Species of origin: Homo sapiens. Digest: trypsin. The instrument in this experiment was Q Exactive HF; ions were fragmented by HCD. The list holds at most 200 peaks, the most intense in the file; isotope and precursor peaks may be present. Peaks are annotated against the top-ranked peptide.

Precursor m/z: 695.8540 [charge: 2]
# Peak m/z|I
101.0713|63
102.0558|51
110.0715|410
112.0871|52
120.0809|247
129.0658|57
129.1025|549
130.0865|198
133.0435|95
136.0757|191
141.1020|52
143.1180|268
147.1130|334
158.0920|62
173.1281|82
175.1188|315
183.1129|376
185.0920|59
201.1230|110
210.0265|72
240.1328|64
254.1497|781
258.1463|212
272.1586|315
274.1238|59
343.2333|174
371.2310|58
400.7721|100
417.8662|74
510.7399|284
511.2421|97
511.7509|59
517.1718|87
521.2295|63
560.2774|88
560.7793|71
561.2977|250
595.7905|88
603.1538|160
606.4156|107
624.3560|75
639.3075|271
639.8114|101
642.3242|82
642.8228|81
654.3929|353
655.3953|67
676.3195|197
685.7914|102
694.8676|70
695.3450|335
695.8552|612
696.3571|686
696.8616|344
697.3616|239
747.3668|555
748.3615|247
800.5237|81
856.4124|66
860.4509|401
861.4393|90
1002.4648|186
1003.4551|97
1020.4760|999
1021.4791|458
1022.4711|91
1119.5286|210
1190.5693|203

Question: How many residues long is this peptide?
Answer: Residue count: 12.

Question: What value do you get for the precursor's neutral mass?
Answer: Neutral mass: 1389.693 Da; formula: (m/z − 1.00728) × 2.

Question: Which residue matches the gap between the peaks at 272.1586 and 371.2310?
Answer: The gap is 99.0724, which matches valine (V), residue mass 99.0684.

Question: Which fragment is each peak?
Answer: 102.0558 [imm E]; 112.0871 [imm R-NH3]; 129.1025 [y1-H2O]; 130.0865 [y1-NH3]; 133.0435 [imm C(cam)]; 147.1130 [y1]; 173.1281 [a2]; 183.1129 [b2-H2O]; 201.1230 [b2]; 254.1497 [b3-H2O]; 258.1463 [y2-H2O]; 272.1586 [b3]; 274.1238 [int C[+57.0215]I]; 343.2333 [a4]; 371.2310 [b4]; 510.7399 [y8²⁺]; 511.2421 [y8²⁺+i]; 560.2774 [y9²⁺]; 560.7793 [y9²⁺+i]; 561.2977 [y4]; 595.7905 [y10²⁺]; 639.3075 [y11²⁺]; 639.8114 [y11²⁺+i]; 676.3195 [y5]; 695.8552 [prec²⁺]; 696.3571 [prec²⁺+i]; 696.8616 [prec²⁺+2i]; 697.3616 [prec²⁺+3i]; 747.3668 [y6]; 860.4509 [y7]; 1002.4648 [y8-H2O]; 1003.4551 [y8-NH3]; 1020.4760 [y8]; 1021.4791 [y8+i]; 1119.5286 [y9]; 1190.5693 [y10]

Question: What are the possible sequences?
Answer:
- LSAVC[+57.0215]IADREEK (firm)

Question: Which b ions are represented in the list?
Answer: b2, b3 and b4.

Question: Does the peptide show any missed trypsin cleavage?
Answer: Yes, 1; the enzyme did not cut after R9.

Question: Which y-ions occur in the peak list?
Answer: y1, y4, y5, y6, y7, y8, y9, y10 and y11.